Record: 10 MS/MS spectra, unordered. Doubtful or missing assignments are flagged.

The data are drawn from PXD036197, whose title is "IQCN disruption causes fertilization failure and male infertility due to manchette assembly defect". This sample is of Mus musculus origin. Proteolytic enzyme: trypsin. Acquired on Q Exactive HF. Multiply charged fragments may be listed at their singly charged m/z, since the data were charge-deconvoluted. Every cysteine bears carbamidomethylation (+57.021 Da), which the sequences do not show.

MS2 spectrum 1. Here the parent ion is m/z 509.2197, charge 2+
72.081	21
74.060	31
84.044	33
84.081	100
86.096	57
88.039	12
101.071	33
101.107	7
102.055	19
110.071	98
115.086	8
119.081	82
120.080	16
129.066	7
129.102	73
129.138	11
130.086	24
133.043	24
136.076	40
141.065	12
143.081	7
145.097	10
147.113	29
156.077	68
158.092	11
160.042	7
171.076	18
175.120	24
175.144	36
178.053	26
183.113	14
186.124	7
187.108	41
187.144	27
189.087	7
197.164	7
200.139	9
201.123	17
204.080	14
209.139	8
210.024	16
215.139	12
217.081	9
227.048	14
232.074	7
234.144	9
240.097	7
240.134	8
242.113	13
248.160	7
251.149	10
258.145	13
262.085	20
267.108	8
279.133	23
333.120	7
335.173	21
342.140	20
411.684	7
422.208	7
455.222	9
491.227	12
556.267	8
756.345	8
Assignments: a1 = 74.060, imm. E-H2O = 84.044, imm. L/I = 86.096, imm. E = 102.055, imm. H = 110.071, imm. C(cam) = 133.043, y1 = 156.077, b2 = 262.085, y2-H2O = 267.108, b3 = 333.120, y3 = 342.140, y4 = 455.222, y5 = 556.267, y7 = 756.345
Shortlist:
#1 TCAETLGEH (fairly confident, 85%)
Bond coverage: 6 of 8 | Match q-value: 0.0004 | Protein match: A-kinase anchor protein 3 (Akap3, O88987) | Organism: Mus musculus | Order not fixed by the main ion series: T1-C2, G7-E8

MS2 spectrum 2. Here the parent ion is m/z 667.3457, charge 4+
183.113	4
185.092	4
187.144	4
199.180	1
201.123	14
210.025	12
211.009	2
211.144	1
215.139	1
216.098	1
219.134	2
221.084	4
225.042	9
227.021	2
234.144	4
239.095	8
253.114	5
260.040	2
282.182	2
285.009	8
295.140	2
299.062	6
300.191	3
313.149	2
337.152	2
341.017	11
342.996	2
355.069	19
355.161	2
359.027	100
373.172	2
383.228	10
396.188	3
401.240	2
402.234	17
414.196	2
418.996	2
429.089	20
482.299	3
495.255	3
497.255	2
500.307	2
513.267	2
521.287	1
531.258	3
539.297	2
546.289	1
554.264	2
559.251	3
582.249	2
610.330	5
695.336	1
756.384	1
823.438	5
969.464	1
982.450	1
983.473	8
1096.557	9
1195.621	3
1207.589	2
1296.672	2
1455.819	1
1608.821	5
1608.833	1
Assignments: b2-H2O = 183.113, b2 = 201.123, y2 = 234.144, b3-H2O = 282.182, PSQ-H2O internal = 295.140, b3 = 300.191, PSQ internal = 313.149, PSST internal = 373.172, b4-H2O = 383.228, b4 = 401.240, y4 = 402.234, PSQT internal = 414.196, b5-H2O = 482.299, b5 = 500.307, PSQTV internal = 513.267, y5-H2O = 521.287, y5 = 539.297, PSSTW internal = 559.251, y6 = 610.330, y14(2+) = 756.384, y8 = 823.438, y9 = 983.473, y10 = 1096.557, y11 = 1195.621, y12 = 1296.672, y15 = 1608.821
Shortlist:
#1 SLVTVPSSTWPSQTVICNVAHPASK (confident, 99%)
Bond coverage: 15 of 24 | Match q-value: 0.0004 | Order not fixed by the main ion series: S1-L2, P6-W10, S12-Q13, N18-V19, P22-A23, S24-K25

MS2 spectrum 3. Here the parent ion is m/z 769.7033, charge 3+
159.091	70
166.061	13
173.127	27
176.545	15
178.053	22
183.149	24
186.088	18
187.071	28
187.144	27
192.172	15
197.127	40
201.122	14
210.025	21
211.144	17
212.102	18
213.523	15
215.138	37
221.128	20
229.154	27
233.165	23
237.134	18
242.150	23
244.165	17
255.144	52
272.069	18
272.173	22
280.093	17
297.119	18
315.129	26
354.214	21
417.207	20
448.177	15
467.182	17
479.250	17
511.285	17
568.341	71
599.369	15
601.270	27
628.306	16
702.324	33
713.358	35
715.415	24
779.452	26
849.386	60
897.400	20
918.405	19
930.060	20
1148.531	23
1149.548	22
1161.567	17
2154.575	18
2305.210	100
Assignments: imm. W = 159.091, a2 = 187.144, b2-H2O = 197.127, b2 = 215.138, y4(2+) = 221.128, y2-H2O = 237.134, y2 = 255.144, QGE-H2O internal = 297.119, QGE internal = 315.129, y3 = 354.214, y5 = 601.270, y6 = 702.324, y7 = 849.386, b8 = 918.405, y10 = 1148.531
Shortlist:
#1 LTVDTDSWLQGEIFTCSVVH (fairly confident, 90%)
Bond coverage: 9 of 19 | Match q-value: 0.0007 | Order not fixed by the main ion series: L1-T2, V3-W8, L9-Q10, G11-I13, V19-H20

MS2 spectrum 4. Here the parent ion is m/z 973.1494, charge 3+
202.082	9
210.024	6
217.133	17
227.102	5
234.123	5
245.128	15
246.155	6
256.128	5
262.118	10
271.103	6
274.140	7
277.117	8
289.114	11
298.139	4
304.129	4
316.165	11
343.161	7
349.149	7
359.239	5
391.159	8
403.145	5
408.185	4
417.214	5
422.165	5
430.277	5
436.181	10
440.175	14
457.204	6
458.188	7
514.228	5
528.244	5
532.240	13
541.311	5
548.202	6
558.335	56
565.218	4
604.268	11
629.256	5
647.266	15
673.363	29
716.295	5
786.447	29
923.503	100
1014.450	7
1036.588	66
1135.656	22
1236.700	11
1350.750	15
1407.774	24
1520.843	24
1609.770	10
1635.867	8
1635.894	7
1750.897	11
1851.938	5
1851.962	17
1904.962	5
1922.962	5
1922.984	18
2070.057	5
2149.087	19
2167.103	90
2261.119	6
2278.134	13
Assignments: SN internal = 202.082, PF-CO internal = 217.133, EP internal = 227.102, NF-CO internal = 234.123, PF internal = 245.128, y2 = 246.155, b3-H2O = 256.128, NF internal = 262.118, SSN-H2O internal = 271.103, b3 = 274.140, FE internal = 277.117, SSN internal = 289.114, PFA internal = 316.165, b4-H2O = 343.161, SNF internal = 349.149, y3 = 359.239, NFE internal = 391.159, ATDD internal = 403.145, PFAT internal = 417.214, y4 = 430.277, SSNF internal = 436.181, b5-H2O = 457.204, b5-NH3 = 458.188, PFATD internal = 532.240, y5-NH3 = 541.311, y5 = 558.335, b6-H2O = 604.268, PFATDD internal = 647.266, y6 = 673.363, y7 = 786.447, y8 = 923.503, y9 = 1036.588, y10 = 1135.656, y11 = 1236.700, y12 = 1350.750, y13 = 1407.774, y14 = 1520.843, y15 = 1635.894, y16 = 1750.897, y17 = 1851.962, y18-H2O = 1904.962, y18 = 1922.984, y19 = 2070.057, y20-H2O = 2149.087, y20 = 2167.103, y21-H2O = 2278.134
Shortlist:
#1 SVSSNFEPFATDDLGNTVIHLDQALAR (confident, 99%)
Bond coverage: 20 of 26 | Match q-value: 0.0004 | Protein match: Pericentriolar material 1 protein (Pcm1, Q9R0L6) | Organism: Mus musculus | Order not fixed by the main ion series: S1-S3, S4-E7, A26-R27

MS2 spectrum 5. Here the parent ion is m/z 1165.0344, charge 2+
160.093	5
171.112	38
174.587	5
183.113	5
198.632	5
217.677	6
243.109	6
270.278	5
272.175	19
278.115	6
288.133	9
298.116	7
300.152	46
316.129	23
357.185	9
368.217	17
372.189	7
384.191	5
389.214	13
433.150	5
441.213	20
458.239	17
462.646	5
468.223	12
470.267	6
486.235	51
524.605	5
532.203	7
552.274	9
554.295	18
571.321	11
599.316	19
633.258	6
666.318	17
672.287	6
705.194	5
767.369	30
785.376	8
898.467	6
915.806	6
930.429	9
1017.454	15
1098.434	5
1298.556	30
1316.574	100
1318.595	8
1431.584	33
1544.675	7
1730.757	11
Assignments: b2 = 171.112, NQ internal = 243.109, NY internal = 278.115, EW-CO internal = 288.133, EW-H2O internal = 298.116, b3 = 300.152, EW internal = 316.129, y3-NH3 = 372.189, y3 = 389.214, a4 = 458.239, b4-H2O = 468.223, b4 = 486.235, y4 = 552.274, a5 = 571.321, b5 = 599.316, y5 = 666.318, y6 = 767.369, b7 = 785.376, b8 = 898.467, y7 = 930.429, y8 = 1017.454, y11-H2O = 1298.556, y11 = 1316.574, y12 = 1431.584, y13 = 1544.675, y15 = 1730.757
Shortlist:
#1 GLEWIGEIDPSDSYTNYNQK (confident, 99%)
Bond coverage: 13 of 19 | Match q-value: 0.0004 | Order not fixed by the main ion series: G1-L2, G6-E7, P10-D12, N18-K20

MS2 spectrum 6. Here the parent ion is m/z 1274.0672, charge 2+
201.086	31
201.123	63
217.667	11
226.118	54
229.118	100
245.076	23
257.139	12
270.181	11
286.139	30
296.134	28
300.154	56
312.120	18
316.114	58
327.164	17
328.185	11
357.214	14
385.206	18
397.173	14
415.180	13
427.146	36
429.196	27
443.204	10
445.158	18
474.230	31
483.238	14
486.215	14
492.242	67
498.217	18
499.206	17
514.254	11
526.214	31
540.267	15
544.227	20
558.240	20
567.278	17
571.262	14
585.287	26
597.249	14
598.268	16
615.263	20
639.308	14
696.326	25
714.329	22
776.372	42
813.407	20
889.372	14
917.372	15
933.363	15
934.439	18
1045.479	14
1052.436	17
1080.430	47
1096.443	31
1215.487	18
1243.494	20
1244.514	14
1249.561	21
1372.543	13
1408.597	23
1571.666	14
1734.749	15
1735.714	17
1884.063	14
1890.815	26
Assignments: EA internal = 201.086, a2 = 201.123, PQ internal = 226.118, b2 = 229.118, ED internal = 245.076, LGV internal = 270.181, DLG internal = 286.139, GTH internal = 296.134, b3 = 300.154, AED internal = 316.114, PQT internal = 327.164, DLGV internal = 385.206, EDLG internal = 415.180, b4 = 429.196, GTHF internal = 443.204, EAED internal = 445.158, y4-H2O = 474.230, y4 = 492.242, b5-H2O = 526.214, b5 = 544.227, y5 = 639.308, b7-H2O = 696.326, b7 = 714.329, y6 = 776.372, b8 = 813.407, y8 = 934.439, y9-NH3 = 1045.479, y11 = 1408.597, y12 = 1571.666, y13 = 1734.749, y15 = 1890.815
Shortlist:
#1 VEAEDLGVYYCWQGTHFPQTF (confident, 99%)
Bond coverage: 13 of 20 | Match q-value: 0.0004 | Protein match: Anti-acid phosphatase variable light chain 11 (A2MY50) | Organism: Mus musculus | Order not fixed by the main ion series: V1-E2, C11-Q13, G14-T15, P18-F21

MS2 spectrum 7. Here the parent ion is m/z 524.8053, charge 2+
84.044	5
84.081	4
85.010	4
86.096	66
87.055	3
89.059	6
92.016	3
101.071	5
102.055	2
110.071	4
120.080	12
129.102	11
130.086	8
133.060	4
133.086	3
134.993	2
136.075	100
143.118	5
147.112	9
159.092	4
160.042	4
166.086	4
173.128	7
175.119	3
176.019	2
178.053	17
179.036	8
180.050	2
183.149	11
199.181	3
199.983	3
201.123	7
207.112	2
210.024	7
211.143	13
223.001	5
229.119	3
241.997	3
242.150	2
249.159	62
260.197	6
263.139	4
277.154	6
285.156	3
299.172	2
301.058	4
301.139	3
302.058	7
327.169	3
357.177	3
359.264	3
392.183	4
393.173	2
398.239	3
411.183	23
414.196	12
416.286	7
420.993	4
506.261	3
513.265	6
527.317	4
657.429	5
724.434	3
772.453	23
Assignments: imm. Q-NH3 = 84.044, imm. K-NH3 = 84.081, imm. L/I = 86.096, imm. Q = 101.071, y1-H2O = 129.102, y1-NH3 = 130.086, imm. Y = 136.075, y1 = 147.112, ID-CO internal = 201.123, ID internal = 229.119, LQ internal = 242.150, a2 = 249.159, y2 = 260.197, b2 = 277.154, QGV internal = 285.156, LQG internal = 299.172, DLQ internal = 357.177, y3 = 359.264, b3 = 392.183, LQGV internal = 398.239, DLQG internal = 414.196, y4 = 416.286, y5-NH3 = 527.317, y6 = 657.429, y7 = 772.453
Shortlist:
#1 YIDLQGVIK (confident, 99%)
Bond coverage: 6 of 8 | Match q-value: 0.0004 | Protein match: Retinal dehydrogenase 2 (Aldh1a2, Q62148) | Organism: Mus musculus | Order not fixed by the main ion series: Y1-I2, L4-Q5

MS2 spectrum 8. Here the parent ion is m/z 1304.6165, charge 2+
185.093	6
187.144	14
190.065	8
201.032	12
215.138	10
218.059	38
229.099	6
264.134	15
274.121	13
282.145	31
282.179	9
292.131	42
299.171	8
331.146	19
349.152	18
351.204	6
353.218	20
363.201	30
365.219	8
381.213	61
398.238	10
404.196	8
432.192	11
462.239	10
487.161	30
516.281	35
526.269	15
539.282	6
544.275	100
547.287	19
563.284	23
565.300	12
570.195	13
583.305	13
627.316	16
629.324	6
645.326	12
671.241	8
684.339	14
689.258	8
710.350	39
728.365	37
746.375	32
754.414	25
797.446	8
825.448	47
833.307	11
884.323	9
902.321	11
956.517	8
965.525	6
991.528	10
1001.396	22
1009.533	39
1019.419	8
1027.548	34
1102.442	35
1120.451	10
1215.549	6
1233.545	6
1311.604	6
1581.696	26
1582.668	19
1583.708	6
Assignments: b2-H2O = 185.093, y2-H2O = 274.121, b3-H2O = 282.145, PLA internal = 282.179, y2 = 292.131, y3-H2O = 331.146, y3 = 349.152, PPSV internal = 381.213, TLGC internal = 432.192, y4 = 462.239, PGCGD internal = 487.161, PPSVY internal = 544.275, y5 = 563.284, b6-H2O = 565.300, b6 = 583.305, b7-H2O = 728.365, b7 = 746.375, b9 = 956.517, b10-H2O = 1009.533, b10 = 1027.548, y16 = 1581.696
Shortlist:
#1 TTPPSVYPLAPGCGDTTGSSVTLGCL (fairly confident, 90%)
Bond coverage: 8 of 25 | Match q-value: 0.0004 | Order not fixed by the main ion series: T1-V6, P8-L9, P11-V21, C25-L26

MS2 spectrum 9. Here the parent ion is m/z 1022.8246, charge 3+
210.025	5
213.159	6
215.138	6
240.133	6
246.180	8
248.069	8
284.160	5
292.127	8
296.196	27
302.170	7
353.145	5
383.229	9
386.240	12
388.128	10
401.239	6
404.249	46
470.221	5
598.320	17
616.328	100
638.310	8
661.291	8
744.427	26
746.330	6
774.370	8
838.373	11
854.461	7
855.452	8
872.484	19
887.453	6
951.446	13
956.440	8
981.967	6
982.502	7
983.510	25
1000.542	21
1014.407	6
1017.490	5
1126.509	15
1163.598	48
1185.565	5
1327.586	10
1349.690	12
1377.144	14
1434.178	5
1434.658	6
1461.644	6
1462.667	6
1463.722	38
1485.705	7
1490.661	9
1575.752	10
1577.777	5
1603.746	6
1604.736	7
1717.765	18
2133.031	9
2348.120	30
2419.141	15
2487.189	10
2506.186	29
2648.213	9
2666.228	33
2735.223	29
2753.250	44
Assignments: none made
Shortlist: not identified

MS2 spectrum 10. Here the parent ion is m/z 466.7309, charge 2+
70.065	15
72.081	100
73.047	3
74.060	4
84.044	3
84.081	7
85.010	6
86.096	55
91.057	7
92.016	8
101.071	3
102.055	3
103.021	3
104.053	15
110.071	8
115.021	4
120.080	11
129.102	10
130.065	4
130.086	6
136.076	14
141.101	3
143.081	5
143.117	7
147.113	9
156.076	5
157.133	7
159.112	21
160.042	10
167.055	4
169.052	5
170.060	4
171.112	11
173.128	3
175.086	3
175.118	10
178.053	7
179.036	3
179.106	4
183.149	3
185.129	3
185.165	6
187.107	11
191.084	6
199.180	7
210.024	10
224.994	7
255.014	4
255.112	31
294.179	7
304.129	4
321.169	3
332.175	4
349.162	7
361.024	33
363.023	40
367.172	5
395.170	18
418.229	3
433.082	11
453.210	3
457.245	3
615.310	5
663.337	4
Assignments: imm. V = 72.081, imm. T = 74.060, imm. K-NH3 = 84.081, imm. M = 104.053, imm. F = 120.080, y1-H2O = 129.102, y1-NH3 = 130.086, imm. Y = 136.076, y1 = 147.113, a2 = 159.112, b2 = 187.107, y2 = 294.179, y3 = 457.245, y5 = 615.310
Shortlist:
#1 VSMGTYFK (tentative, 60%)